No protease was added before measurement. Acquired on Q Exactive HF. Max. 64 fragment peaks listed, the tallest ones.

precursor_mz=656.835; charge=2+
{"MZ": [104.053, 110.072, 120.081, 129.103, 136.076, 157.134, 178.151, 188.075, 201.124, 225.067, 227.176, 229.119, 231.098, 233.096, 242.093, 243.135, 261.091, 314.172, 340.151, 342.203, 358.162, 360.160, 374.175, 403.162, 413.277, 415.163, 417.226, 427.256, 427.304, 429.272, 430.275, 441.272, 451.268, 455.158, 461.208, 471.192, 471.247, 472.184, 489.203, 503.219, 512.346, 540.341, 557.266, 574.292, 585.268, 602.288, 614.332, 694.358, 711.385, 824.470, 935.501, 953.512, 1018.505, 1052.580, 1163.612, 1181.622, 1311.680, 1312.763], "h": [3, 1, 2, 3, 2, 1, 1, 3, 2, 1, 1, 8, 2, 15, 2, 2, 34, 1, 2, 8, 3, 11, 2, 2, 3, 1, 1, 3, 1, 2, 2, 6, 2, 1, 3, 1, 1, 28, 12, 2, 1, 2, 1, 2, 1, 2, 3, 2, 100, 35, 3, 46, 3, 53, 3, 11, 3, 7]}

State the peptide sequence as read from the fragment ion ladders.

Taking the precursor at m/z 656.835 with its charge of 2+, we get a neutral mass of 1311.655 Da.

y ions, from the C-terminus, starting at water plus a proton (19.018):
y 451.268: +432.250 = residues not identified by this step
y 614.332: +163.064 = Y
y 711.385: +97.053 = P
y 824.470: +113.085 = L/I
y 953.512: +129.042 = E
y 1052.580: +99.068 = V
y 1181.622: +129.042 = E
From the final y ion to the full peptide (MH+): 131.04 = M

b ions, from the N-terminus, starting at a proton (1.007):
b2 261.091: +260.084 = tentatively E + M, order unknown
b3 360.160: +99.069 = V
b4 489.203: +129.043 = E
b5 602.288: +113.085 = L/I
b 1018.505: +416.217 = residues not identified by this step
Delta mass, final b ion to full peptide (MH+ minus water): 276.15 = tentatively L/I + Y, order unknown

The complement of y 451.268 lies 156.10 from b 1018.505: R

Combined: MEVELPYR[276.15 Da]. These steps give only the mass of each gap. Leu and Ile weigh the same, so both are written L.

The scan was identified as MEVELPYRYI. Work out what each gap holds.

YI accounts for the 276.15 gap (calc. 276.147).
Peptide mass: 1311.653 Da (calculated).

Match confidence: confident, 99%
Peak identities:
104.053  immonium M
136.076  immonium Y
201.124  internal-EV-CO
229.119  internal-EV
233.096  a2+
243.135  internal-EL
261.091  b2+
340.151  internal-EVE-H2O
342.203  internal-VEL
358.162  internal-EVE
360.160  b3+
417.226  internal-PYR
451.268  y3+
461.208  a4+
471.192  b4-H2O+
471.247  internal-EVEL
489.203  b4+
574.292  a5+
602.288  b5+
614.332  y4+
694.358  y5-NH3+
711.385  y5+
824.470  y6+
935.501  y7-H2O+
953.512  y7+
1018.505  b8+
1052.580  y8+
1163.612  y9-H2O+
1181.622  y9+